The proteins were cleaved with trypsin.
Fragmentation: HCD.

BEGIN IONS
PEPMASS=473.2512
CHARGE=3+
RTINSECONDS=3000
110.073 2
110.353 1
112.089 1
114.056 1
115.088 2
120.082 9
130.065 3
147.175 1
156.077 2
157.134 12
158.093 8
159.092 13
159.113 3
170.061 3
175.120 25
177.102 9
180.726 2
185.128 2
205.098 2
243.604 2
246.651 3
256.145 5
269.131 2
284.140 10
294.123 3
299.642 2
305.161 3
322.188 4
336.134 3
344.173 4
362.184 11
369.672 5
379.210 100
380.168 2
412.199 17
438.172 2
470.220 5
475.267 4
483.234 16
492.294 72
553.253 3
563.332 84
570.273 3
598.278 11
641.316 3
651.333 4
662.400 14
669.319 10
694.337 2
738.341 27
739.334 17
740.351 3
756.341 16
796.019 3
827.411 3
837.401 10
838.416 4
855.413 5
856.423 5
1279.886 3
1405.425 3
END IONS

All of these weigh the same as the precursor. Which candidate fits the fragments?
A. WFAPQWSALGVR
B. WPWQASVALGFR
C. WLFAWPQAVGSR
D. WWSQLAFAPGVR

Option B. Ion types: b and y; matched: 1 for A, 13 for B, 1 for C and 1 for D.

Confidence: confident
Ion assignments:
175.120,y1
322.188,y2
379.210,y3
492.294,y4
246.651,y4^2
563.332,y5
662.400,y6
284.140,b2
470.220,b3
598.278,b4
669.319,b5
756.341,b6
855.413,b7
158.093,y1-NH3
305.161,y2-NH3
362.184,y3-NH3
475.267,y4-NH3
738.341,b6-H2O
837.401,b7-H2O
256.145,a2
157.134,internal-AL-CO
177.102,internal-GF-CO
185.128,internal-AL
205.098,internal-GF
412.199,internal-PWQ
483.234,internal-PWQA
120.082,imm. F
159.092,imm. W
856.423,b7 13C